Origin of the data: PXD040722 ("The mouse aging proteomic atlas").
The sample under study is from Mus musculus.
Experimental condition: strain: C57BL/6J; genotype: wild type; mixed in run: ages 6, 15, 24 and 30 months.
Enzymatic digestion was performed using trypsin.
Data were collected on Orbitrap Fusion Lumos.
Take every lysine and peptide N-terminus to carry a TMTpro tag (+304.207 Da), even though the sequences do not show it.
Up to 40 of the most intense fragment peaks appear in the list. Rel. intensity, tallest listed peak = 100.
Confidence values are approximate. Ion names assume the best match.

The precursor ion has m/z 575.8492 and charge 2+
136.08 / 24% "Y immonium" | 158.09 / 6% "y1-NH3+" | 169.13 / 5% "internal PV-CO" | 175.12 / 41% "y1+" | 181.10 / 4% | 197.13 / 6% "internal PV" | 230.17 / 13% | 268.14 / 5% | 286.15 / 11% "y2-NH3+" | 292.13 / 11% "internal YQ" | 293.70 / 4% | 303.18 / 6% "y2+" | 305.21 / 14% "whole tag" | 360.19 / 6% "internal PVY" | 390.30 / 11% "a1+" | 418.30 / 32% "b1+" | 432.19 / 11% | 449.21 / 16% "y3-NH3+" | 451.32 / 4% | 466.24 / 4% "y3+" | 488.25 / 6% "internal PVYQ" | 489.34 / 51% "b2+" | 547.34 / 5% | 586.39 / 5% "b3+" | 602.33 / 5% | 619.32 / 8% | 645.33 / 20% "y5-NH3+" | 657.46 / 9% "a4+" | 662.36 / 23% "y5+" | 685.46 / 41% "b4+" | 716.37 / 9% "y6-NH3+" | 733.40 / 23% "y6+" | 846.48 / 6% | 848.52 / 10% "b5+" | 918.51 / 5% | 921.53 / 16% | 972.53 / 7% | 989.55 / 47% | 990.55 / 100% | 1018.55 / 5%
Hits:
* LAPVYQR | 99%
Theoretical neutral mass: 1149.6831 Da
Mass error: +0.7 ppm
Bonds covered: 6 of 6
Taxon: Mus musculus
Observed mass: 1149.684 Da
Order not fixed by the main ion series: none